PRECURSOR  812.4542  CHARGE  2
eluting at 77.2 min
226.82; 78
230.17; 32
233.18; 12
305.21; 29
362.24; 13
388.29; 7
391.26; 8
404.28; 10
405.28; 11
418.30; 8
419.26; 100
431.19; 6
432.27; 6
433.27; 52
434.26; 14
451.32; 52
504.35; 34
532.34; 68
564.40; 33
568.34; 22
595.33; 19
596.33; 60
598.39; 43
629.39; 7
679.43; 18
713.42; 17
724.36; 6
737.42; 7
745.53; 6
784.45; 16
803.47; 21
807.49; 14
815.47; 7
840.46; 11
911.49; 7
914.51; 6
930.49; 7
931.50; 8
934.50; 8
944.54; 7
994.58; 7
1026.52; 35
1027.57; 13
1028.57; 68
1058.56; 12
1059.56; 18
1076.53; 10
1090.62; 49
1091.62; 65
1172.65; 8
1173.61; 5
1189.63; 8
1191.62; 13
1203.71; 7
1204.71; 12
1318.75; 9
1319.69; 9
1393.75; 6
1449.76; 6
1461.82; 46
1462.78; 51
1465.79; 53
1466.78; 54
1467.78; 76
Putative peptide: (tmtpro)-GAYPFADFK(tmtpro) - 0.99
Modified residues: a TMTpro tag on the N-terminus and a TMTpro tag on K9; Calculated mass: 1622.8954 Da; Matched intensity: 30%; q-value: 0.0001; From protein: Disulfide interchange protein (Bd0789, Q6MPQ8); Location: 241-249; Organism: Bdellovibrio bacteriovorus
Marked peaks:
226.82; 78 [none]
230.17; 32 [none]
233.18; 12 [none]
305.21; 29 [cleaved tag]
362.24; 13 [b(1)]
388.29; 7 [none]
391.26; 8 [none]
404.28; 10 [none]
405.28; 11 [a(2)]
418.30; 8 [none]
419.26; 100 [none]
431.19; 6 [int. PFAD]
432.27; 6 [none]
433.27; 52 [b(2)]
434.26; 14 [none]
451.32; 52 [y(1)]
504.35; 34 [none]
532.34; 68 [none]
564.40; 33 [none]
568.34; 22 [a(3)]
595.33; 19 [none]
596.33; 60 [b(3)]
598.39; 43 [y(2)]
629.39; 7 [none]
679.43; 18 [none]
713.42; 17 [y(3)]
724.36; 6 [none]
737.42; 7 [none]
745.53; 6 [none]
784.45; 16 [y(4)]
803.47; 21 [none]
807.49; 14 [none]
815.47; 7 [none]
840.46; 11 [b(5)]
911.49; 7 [b(6)]
914.51; 6 [none]
930.49; 7 [none]
931.50; 8 [y(5)]
934.50; 8 [none]
944.54; 7 [none]
994.58; 7 [none]
1026.52; 35 [b(7)]
1027.57; 13 [none]
1028.57; 68 [y(6)]
1058.56; 12 [none]
1059.56; 18 [none]
1076.53; 10 [none]
1090.62; 49 [none]
1091.62; 65 [none]
1172.65; 8 [none]
1173.61; 5 [none]
1189.63; 8 [none]
1191.62; 13 [y(7)]
1203.71; 7 [none]
1204.71; 12 [none]
1318.75; 9 [none]
1319.69; 9 [none]
1393.75; 6 [none]
1449.76; 6 [none]
1461.82; 46 [none]
1462.78; 51 [none]
1465.79; 53 [none]
1466.78; 54 [none]
1467.78; 76 [none]
Another precursor seems to contribute: (tmtpro)-NLPWQDLK(tmtpro) [z=2] - b(2) 532.34, y(2) 564.40, b(3) 629.39, y(3) 679.43, y(4) 807.49, b(4) 815.47, b(6) 1058.56, y(6) 1090.62, y(7) 1203.71

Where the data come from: Sampled organism(s): Bdellovibrio bacteriovorus HD100. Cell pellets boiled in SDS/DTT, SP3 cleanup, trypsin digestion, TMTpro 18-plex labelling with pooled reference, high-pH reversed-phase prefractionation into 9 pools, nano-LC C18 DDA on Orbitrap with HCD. Recorded for this sample: strain: HD100 and K-12 MG1655; material: cell pellet; genotype: wild type; medium: Ca/HEPES buffer. The digest was prepared with trypsin. Acquisition was done on Orbitrap Fusion Lumos.